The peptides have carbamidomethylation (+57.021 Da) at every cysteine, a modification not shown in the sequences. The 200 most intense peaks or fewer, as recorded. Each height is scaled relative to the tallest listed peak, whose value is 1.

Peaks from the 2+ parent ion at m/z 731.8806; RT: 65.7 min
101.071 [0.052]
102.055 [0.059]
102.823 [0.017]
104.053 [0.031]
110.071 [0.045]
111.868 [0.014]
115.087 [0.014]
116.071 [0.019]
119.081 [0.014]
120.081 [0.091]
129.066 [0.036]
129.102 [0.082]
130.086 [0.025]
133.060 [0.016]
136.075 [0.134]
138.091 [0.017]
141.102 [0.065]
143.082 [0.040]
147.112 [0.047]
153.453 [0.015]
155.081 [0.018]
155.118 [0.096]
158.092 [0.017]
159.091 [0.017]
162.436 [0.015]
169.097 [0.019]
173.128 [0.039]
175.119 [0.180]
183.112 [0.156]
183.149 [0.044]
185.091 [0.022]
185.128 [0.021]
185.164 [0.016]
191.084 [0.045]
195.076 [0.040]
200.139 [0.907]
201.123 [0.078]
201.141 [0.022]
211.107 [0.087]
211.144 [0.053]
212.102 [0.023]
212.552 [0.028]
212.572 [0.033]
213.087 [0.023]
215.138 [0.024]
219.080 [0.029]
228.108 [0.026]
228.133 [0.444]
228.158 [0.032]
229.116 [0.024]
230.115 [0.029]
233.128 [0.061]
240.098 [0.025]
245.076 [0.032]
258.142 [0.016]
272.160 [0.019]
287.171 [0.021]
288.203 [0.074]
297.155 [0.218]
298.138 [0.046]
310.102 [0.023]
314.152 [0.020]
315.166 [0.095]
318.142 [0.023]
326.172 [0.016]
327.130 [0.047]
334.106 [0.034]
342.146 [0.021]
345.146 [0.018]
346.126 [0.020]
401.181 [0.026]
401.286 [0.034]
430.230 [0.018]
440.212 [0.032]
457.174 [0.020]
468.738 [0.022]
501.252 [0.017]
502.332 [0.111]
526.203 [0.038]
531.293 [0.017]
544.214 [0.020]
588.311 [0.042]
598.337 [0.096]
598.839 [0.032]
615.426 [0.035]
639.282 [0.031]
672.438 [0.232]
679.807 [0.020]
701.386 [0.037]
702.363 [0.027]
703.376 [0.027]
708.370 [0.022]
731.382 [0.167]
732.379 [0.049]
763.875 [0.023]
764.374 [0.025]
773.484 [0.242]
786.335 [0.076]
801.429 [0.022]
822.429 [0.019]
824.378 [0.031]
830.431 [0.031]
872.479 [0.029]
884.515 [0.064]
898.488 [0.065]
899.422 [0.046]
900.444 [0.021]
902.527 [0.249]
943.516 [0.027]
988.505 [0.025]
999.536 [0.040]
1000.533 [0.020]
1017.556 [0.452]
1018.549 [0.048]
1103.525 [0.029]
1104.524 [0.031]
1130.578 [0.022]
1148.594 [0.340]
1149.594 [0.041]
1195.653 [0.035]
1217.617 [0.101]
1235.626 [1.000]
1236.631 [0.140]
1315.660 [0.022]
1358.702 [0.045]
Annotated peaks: 102.055 [imm(E)]; 104.053 [imm(M)]; 158.092 [y1-NH3]; 173.128 [int. LS-CO]; 175.119 [y1]; 183.112 [int. LS-H2O]; 191.084 [int. SM-CO]; 200.139 [a2]; 201.123 [int. LS]; 201.141 [a2 iso1]; 211.107 [b2-NH3]; 215.138 [int. LT]; 219.080 [int. SM]; 228.133 [b2]; 245.076 [int. DE]; 272.160 [int. TGL]; 287.171 [a3]; 288.203 [y2]; 297.155 [b3-H2O]; 298.138 [b3-NH3]; 315.166 [b3]; 334.106 [int. SMD]; 346.126 [int. DET]; 401.286 [y3]; 502.332 [y4]; 672.438 [y6]; 773.484 [y7]; 884.515 [y8-H2O]; 902.527 [y8]; 999.536 [y9-H2O]; 1000.533 [y9-H2O iso1]; 1017.556 [y9]; 1018.549 [y9 iso1]; 1130.578 [y10-H2O]; 1148.594 [y10]; 1149.594 [y10 iso1]; 1217.617 [y11-H2O]; 1235.626 [y11]; 1236.631 [y11 iso1]
Peptide call: NLSMDETGLTILR
Confidence: very high, 99%
Modified residues: none
Formula: C61H107N17O22S
Calculated monoisotopic mass: 1461.7497 Da
Error: -2.1 ppm
Share of listed intensity explained: 66%
Bonds covered: 10 of 12
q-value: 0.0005

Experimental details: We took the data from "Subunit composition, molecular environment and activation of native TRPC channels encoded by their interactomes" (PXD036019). Species in the dataset: Mus musculus and Rattus norvegicus. Sample details: material: brain plasma membrane-enriched fraction; genotype: TRPC1 knockout; treatment: affinity purification with anti-TRPC1 antibodies (1A+1B); extract: solubilised in ComplexioLyte CL-91. Protein cleavage by trypsin.